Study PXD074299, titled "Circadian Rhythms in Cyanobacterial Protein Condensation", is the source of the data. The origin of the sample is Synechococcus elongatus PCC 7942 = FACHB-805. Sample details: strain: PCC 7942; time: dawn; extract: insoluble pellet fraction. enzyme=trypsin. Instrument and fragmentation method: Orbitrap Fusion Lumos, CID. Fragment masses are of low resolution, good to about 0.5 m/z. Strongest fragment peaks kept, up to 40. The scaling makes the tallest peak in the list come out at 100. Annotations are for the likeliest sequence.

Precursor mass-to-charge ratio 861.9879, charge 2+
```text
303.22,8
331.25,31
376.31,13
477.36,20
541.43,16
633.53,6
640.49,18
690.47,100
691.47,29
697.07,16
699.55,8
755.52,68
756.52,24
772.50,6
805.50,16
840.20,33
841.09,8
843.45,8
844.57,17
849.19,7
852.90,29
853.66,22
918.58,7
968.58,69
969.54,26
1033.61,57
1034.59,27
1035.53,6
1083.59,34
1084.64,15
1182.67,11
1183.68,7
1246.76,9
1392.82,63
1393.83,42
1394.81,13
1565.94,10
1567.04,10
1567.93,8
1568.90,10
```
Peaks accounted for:
y(1)	376.31
y(2)	477.36
y(4)	633.53
y(5)	690.47
y(6)	805.50
y(7)	968.58
y(8)	1083.59
y(9)	1182.67
y(11)	1392.82
y(11)++	697.07
b(1)	331.25
b(3)	541.43
b(4)	640.49
b(5)	755.52
b(6)	918.58
b(7)	1033.61
b(10)	1246.76
a(1)	303.22
precursor-H2O++	852.90
y(5) iso1	691.47
b(5) iso1	756.52
y(7) iso1	969.54
b(7) iso1	1034.59
y(8) iso1	1084.64
y(9) iso1	1183.68
y(11) iso1	1393.83
Matches:
#1 [+229.1629]-TPLVDYDGGVTK[+229.1629]: 99%
Precursor mass error: +0.4 ppm; Share of listed intensity explained: 82%; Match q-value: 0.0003; Protein match: Oxalate decarboxylase (Synpcc7942_2388, Q31KK1); Protein positions: 57-68; Protein's organism: Synechococcus elongatus; Observed mass: 1721.961 Da